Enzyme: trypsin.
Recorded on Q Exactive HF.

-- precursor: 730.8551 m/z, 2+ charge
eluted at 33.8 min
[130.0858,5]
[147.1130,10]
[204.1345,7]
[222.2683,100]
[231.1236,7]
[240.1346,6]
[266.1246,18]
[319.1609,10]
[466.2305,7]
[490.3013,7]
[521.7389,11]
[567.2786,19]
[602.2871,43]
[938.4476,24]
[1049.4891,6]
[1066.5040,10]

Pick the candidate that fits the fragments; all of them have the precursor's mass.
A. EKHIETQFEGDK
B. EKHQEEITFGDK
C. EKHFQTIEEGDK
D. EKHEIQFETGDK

B: EKHQEEITFGDK. Tally of matched b and y ions: 4 for A, 7 for B, 4 for C and 4 for D.

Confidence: 99%
Explained peaks: y1-NH3 at 130.09 | y1 at 147.11 | b2-H2O at 240.13 | internal-HQ at 266.12 | y3 at 319.16 | y4 at 466.23 | y5 at 567.28 | y10 2+ at 602.29 | y8 at 938.45 | y9-NH3 at 1049.49 | y9 at 1066.50